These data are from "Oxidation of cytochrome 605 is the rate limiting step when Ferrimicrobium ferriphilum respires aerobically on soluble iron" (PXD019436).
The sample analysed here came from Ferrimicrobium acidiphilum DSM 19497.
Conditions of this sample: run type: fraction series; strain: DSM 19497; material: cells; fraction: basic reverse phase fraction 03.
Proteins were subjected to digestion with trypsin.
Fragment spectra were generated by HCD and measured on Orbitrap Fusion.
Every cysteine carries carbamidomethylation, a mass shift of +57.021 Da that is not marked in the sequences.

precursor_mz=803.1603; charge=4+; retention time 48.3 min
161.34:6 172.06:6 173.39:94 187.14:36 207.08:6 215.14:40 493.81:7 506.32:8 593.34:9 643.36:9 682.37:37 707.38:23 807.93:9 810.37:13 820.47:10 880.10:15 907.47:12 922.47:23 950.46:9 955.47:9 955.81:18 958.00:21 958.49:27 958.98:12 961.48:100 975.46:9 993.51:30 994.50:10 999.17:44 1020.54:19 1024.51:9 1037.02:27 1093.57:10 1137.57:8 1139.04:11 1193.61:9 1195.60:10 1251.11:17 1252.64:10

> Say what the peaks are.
[(593.34, "y5"), (707.38, "y6 +N"), (820.47, "y7 +L"), (643.36, "y12++"), (807.93, "y15++ +ELS"), (922.47, "y17++ +ND"), (958.00, "y18++ +A"), (993.51, "y19++ +A"), (1037.02, "y20++ +S"), (1093.57, "y21++ +L"), (1193.61, "y23++ +AE"), (1251.11, "y24++ +N[+0.9840]"), (880.10, "y25+++ +H"), (961.48, "y27+++ +PF"), (999.17, "y28+++ +I"), (215.14, "b2 +TL"), (1024.51, "b9"), (1139.04, "b22++"), (1195.60, "b23++ +L"), (187.14, "a2"), (958.49, "y18++ isotope")]

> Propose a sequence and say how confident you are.
TLIPFHN[+0.9840]AELSAANDELSHGSALLNSFLAR (fairly high, 90%)

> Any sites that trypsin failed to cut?
It has none.

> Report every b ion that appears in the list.
b2, b9, b22 and b23.